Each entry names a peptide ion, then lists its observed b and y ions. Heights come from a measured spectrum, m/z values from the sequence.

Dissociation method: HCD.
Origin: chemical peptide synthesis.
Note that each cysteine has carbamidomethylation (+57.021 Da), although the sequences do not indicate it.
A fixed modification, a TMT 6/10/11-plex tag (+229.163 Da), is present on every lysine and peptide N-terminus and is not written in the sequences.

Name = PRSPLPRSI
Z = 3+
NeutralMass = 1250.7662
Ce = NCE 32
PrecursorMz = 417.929
> 472.2878(100) (y4)
> 242.1657(67) (b2++)
> 390.7501(44) (b5++)
> 682.4246(44) (y6)
> 285.6817(39) (b3++)
> 769.4567(17) (y7)
> 219.1339(11) (y2)
> 585.3719(11) (y5)
> 132.1019(6) (y1)
> 570.3561(6) (b3)
$$$$

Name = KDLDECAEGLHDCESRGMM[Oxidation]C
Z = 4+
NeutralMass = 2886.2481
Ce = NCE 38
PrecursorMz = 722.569
> 738.8739(100) (b9++)
> 610.3233(40) (b6++)
> 710.3632(40) (b8++)
> 465.7867(37) (b4++)
> 351.7312(36) (b2++)
> 179.0485(34) (y1)
> 645.8419(30) (b7++)
> 795.4159(20) (b10++)
> 530.3080(18) (b5++)
> 614.6417(13) (b12+++)
> 1161.3792(8) (y9)
> 649.7227(7) (y10++)
> 1046.3522(6) (y8)
> 294.2177(5) (b1++)
> 587.4281(5) (b1)
> 710.9994(4) (b14+++)
> 326.0839(3) (y2)
> 408.2732(3) (b3++)
> 576.2993(3) (b11+++)
> 667.9852(3) (b13+++)
> 702.4550(3) (b2)
> 757.2790(3) (y6)
> 886.3216(3) (y7)
> 930.5660(3) (b4)
$$$$

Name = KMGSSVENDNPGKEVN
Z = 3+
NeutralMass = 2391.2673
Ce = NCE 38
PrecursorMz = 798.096
> 703.8712(100) (b9++)
> 475.2807(75) (b5++)
> 872.5039(65) (y6)
> 589.3362(59) (b7++)
> 760.8926(40) (b10++)
> 524.8149(35) (b6++)
> 646.3577(30) (b8++)
> 436.7556(27) (y6++)
> 431.7647(23) (b4++)
> 587.4281(21) (b1)
> 775.4511(21) (y5)
> 986.5468(13) (y7)
> 718.4297(12) (y4)
> 949.5541(11) (b5)
> 388.2487(10) (b3++)
> 133.0608(9) (y1)
> 1177.6652(9) (b7)
> 294.2177(8) (b1++)
> 1048.6226(8) (b6)
> 1101.5737(8) (y8)
> 1406.7350(8) (b9)
> 359.7379(7) (b2++)
> 862.5221(6) (b4)
> 1291.7080(6) (b8)
> 1520.7780(6) (b10)
> 232.1292(2) (y2)
> 837.9297(2) (b12++)
> 1215.6167(2) (y9)
> 1344.6593(2) (y10)
$$$$

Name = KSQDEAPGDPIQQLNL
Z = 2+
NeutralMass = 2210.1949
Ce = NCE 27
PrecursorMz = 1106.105
> 693.8669(100) (b9++)
> 1117.6254(65) (b6)
> 926.9939(60) (b13++)
> 1386.7266(52) (b9)
> 825.4828(51) (y7)
> 983.5359(44) (b14++)
> 862.9646(33) (b12++)
> 1094.5841(31) (y10)
> 917.5457(30) (b4)
> 1040.5574(25) (b15++)
> 798.9353(22) (b11++)
> 1046.5883(20) (b5)
> 615.3461(15) (y5)
> 487.2875(11) (y4)
> 587.4281(11) (b1)
> 742.3933(9) (b10++)
> 246.1448(7) (y2)
> 1596.8634(7) (b11)
> 802.5187(5) (b3)
> 1165.6212(5) (y11)
> 1271.6996(4) (b8)
> 359.2289(3) (y3)
> 674.4601(2) (b2)
> 940.5098(2) (y8)
> 1294.6637(2) (y12)
> 1724.9219(2) (b12)
> 636.3535(1) (b8++)
> 1214.6781(1) (b7)
$$$$

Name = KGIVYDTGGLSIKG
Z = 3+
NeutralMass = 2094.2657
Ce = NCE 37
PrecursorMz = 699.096
> 567.8498(100) (b6++)
> 379.2704(59) (b3++)
> 433.2972(50) (y2)
> 633.4133(48) (y4)
> 428.8047(42) (b4++)
> 675.3951(36) (b9++)
> 546.3813(22) (y3)
> 961.5880(20) (y8)
> 322.7284(18) (b2++)
> 646.8843(18) (b8++)
> 860.5403(18) (y7)
> 510.3363(15) (b5++)
> 618.3737(13) (b7++)
> 757.5336(12) (b3)
> 803.5188(11) (y6)
> 644.4496(9) (b2)
> 731.9371(9) (b10++)
> 856.6021(9) (b4)
> 587.4281(8) (b1)
> 746.4974(8) (y5)
> 1134.6923(8) (b6)
> 775.4531(7) (b11++)
> 294.2177(6) (b1++)
> 1076.6149(6) (y9)
> 1239.6782(5) (y10)
> 1019.6653(2) (b5)
> 1338.7467(2) (y11)
> 1349.7830(2) (b9)
> 831.9952(1) (b12++)
> 1235.7400(1) (b7)
> 1292.7615(1) (b8)
> 1508.8522(1) (y13)
$$$$

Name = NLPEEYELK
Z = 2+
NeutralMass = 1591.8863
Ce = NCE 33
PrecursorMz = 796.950
> 1136.6036(100) (y7)
> 344.2131(73) (b1)
> 457.2972(70) (b2)
> 376.2757(33) (y1)
> 781.4657(22) (y4)
> 489.3598(17) (y2)
> 618.4024(15) (y3)
> 1249.6877(14) (y8)
> 812.4351(9) (b5)
> 910.5083(9) (y5)
> 1104.5410(9) (b7)
> 1217.6251(8) (b8)
> 683.3926(7) (b4)
> 1039.5509(7) (y6)
$$$$

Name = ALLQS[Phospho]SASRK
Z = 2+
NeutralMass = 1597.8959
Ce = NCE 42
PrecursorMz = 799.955
> 301.2073(100) (b1)
> 414.2914(75) (b2)
> 376.2757(69) (y1)
> 527.3754(45) (b3)
> 777.4780(19) (y5)
> 655.4340(18) (b4)
> 619.4089(7) (y3)
$$$$

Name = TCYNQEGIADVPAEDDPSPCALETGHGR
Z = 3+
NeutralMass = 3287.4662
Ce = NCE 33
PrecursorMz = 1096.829
> 1281.6005(100) (y12)
> 1082.4774(82) (b7)
> 549.2615(72) (y10++)
> 1097.5156(72) (y10)
> 1381.6255(65) (b10)
> 1025.4559(44) (b6)
> 896.4134(40) (b5)
> 527.2685(36) (y5)
> 768.3548(36) (b4)
> 656.3110(28) (y6)
> 904.8970(28) (y17++)
> 641.3038(26) (y12++)
> 769.3951(25) (y7)
> 654.3119(24) (b3)
> 1480.6940(24) (b11)
> 1195.5615(23) (b8)
> 840.4323(22) (y8)
> 491.2485(19) (b2)
> 426.2208(17) (y4)
> 232.1404(14) (y2)
> 1184.5477(14) (y11)
> 1266.5986(14) (b9)
> 1000.4629(12) (y9)
> 1808.7867(11) (y17)
> 1396.6274(10) (y13)
> 369.1993(8) (y3)
> 592.7775(8) (y11++)
> 1511.6543(7) (y14)
> 175.1190(5) (y1)
> 331.2179(5) (b1)
> 500.7351(4) (y9++)
> 698.8173(4) (y13++)
> 820.8521(3) (y15++)
> 954.4313(3) (y18++)
> 1711.7340(3) (y16)
> 1640.6969(2) (y15)
$$$$

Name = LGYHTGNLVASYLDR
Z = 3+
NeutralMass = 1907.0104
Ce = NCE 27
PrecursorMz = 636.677
> 543.3007(100) (b8++)
> 486.7587(80) (b7++)
> 724.3624(64) (y6)
> 592.8349(43) (b9++)
> 823.4308(40) (y7)
> 401.2265(30) (b5++)
> 350.7026(28) (b4++)
> 653.3253(23) (y5)
> 563.3391(19) (b3)
> 628.3535(19) (b10++)
> 175.1190(16) (y1)
> 700.3979(15) (b4)
> 429.7372(14) (b6++)
> 1107.5793(12) (y10)
> 936.5149(8) (y8)
> 566.2933(6) (y4)
> 1050.5579(6) (y9)
> 1208.6270(5) (y11)
> 671.8694(4) (b11++)
> 867.4567(4) (b14++)
> 403.2299(3) (y3)
> 290.1459(2) (y2)
> 400.2757(2) (b2)
> 604.8171(2) (y11++)
> 673.3466(2) (y12++)
> 343.2543(1) (b1)
> 753.4011(1) (b12++)
> 801.4457(1) (b5)
> 858.4671(1) (b6)
> 972.5101(1) (b7)
$$$$

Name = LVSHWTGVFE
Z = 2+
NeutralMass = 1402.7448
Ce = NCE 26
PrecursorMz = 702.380
> 555.3189(100) (b8++)
> 505.7847(76) (b7++)
> 628.8531(36) (b9++)
> 477.2740(24) (b6++)
> 666.4136(21) (b4)
> 295.1288(18) (y2)
> 426.7501(13) (b5++)
> 852.4929(11) (b5)
> 1109.6305(7) (b8)
> 953.5406(6) (b6)
> 529.3547(5) (b3)
> 552.2664(5) (y5)
> 343.2543(4) (b1)
> 442.3227(4) (b2)
> 738.3457(3) (y6)
> 1010.5621(3) (b7)
> 148.0604(1) (y1)
> 394.1973(1) (y3)
$$$$

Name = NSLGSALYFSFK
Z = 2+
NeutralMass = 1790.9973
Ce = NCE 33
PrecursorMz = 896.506
> 872.5039(100) (b7)
> 376.2757(75) (y1)
> 920.5079(71) (y5)
> 757.4446(69) (y4)
> 610.3762(66) (y3)
> 431.2452(65) (b2)
> 544.3292(62) (b3)
> 759.4199(58) (b6)
> 1248.6826(57) (y9)
> 1035.5673(55) (b8)
> 344.2131(54) (b1)
> 523.3442(41) (y2)
> 688.3827(40) (b5)
> 1033.5920(35) (y6)
> 1182.6356(35) (b9)
> 601.3507(28) (b4)
> 1448.7987(24) (y11)
> 1269.6677(23) (b10)
> 1191.6611(22) (y8)
> 1104.6292(20) (y7)
> 1361.7666(20) (y10)
$$$$

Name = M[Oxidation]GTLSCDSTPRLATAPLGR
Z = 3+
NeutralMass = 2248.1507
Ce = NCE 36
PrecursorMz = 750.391
> 620.3621(100) (y12++)
> 175.1190(30) (y1)
> 936.9835(28) (y18++)
> 798.4832(16) (y8)
> 685.3992(15) (y7)
> 526.3222(13) (y10++)
> 857.9489(13) (y16++)
> 614.3621(10) (y6)
> 442.2773(9) (y4)
> 1010.4484(9) (b7)
> 648.3588(8) (b4)
> 904.4476(8) (b15++)
> 801.4069(6) (y15++)
> 908.4727(6) (y17++)
> 513.3143(5) (y5)
> 576.8460(5) (y11++)
> 735.3909(5) (b5)
> 757.8908(5) (y14++)
> 377.2056(4) (b1)
> 677.8755(4) (y13++)
> 232.1404(3) (y2)
> 535.2748(3) (b3)
> 868.9291(3) (b14++)
> 1198.5282(3) (b9)
> 343.2032(2) (y7++)
> 1038.0267(2) (b18++)
> 434.2271(1) (b2)
$$$$

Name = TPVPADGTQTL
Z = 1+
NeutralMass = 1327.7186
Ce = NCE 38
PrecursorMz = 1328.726
> 331.2179(100) (b1)
> 527.3391(78) (b3)
> 810.4559(24) (b6)
> 802.3941(20) (y8)
> 428.2707(9) (b2)
> 695.4290(7) (b5)
> 867.4774(4) (b7)
> 132.1019(2) (y1)
> 361.2082(2) (y3)
> 624.3918(2) (b4)
> 968.5250(2) (b8)
> 1096.5836(2) (b9)
> 462.2558(1) (y4)
> 998.5153(1) (y10)
> 1197.6312(1) (b10)
$$$$